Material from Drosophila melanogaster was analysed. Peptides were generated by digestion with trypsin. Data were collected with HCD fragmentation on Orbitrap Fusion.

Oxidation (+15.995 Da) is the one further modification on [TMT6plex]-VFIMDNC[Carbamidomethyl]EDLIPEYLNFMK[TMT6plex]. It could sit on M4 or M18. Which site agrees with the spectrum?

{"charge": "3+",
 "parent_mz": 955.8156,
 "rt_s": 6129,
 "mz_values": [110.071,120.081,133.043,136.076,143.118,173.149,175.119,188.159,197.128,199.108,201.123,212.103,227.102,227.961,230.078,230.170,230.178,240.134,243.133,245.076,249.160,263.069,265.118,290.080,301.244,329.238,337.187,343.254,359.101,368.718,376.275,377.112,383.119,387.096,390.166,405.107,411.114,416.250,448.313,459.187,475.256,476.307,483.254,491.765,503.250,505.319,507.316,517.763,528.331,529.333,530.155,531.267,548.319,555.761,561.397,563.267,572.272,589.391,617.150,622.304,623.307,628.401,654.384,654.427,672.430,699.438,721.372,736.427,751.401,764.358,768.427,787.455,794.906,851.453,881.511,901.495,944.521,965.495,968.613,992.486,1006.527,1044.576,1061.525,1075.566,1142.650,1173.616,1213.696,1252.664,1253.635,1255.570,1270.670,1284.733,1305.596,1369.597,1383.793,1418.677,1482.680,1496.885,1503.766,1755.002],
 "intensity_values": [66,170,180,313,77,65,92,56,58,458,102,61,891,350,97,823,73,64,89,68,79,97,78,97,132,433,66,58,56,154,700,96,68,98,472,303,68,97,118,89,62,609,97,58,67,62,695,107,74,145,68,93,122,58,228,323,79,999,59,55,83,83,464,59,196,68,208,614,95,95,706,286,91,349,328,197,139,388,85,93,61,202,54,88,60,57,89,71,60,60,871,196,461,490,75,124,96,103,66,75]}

When tested against y2 at 507.316, y4 at 768.427 and y8 at 1270.670, the placement at M4 holds and the placement at M18 does not. The modification is on M4: [TMT6plex]-VFIM[Oxidation]DNC[Carbamidomethyl]EDLIPEYLNFMK[TMT6plex].

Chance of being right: 99%
Annotated peaks:
ion	m/z
immonium F	120.081
immonium C(cam)	133.043
immonium Y	136.076
internal PE-CO	199.108
internal PE	227.102
internal DN	230.078
cleaved tag	230.170
internal ED	245.076
internal M[Oxidation]D	263.069
internal C[Carbamidomethyl]E	290.080
a1	301.244
b1	329.238
y1	376.275
internal M[Oxidation]DN	377.112
internal C[Carbamidomethyl]ED-H2O	387.096
internal PEY	390.166
internal C[Carbamidomethyl]ED	405.107
a2	448.313
b2	476.307
internal IPEY	503.250
y2	507.316
a3	561.397
b3	589.391
y3	654.384
b4-CH4SO	672.430
b4	736.427
y4-NH3	751.401
internal PEYLNF	764.358
y4	768.427
b5-CH4SO	787.455
b5	851.453
y5	881.511
b6-CH4SO	901.495
b6	965.495
y6	1044.576
b7-CH4SO	1061.525
y7	1173.616
y8-H2O	1252.664
y8-NH3	1253.635
y8	1270.670
b9-CH4SO	1305.596
b9	1369.597
b10-CH4SO	1418.677
b10	1482.680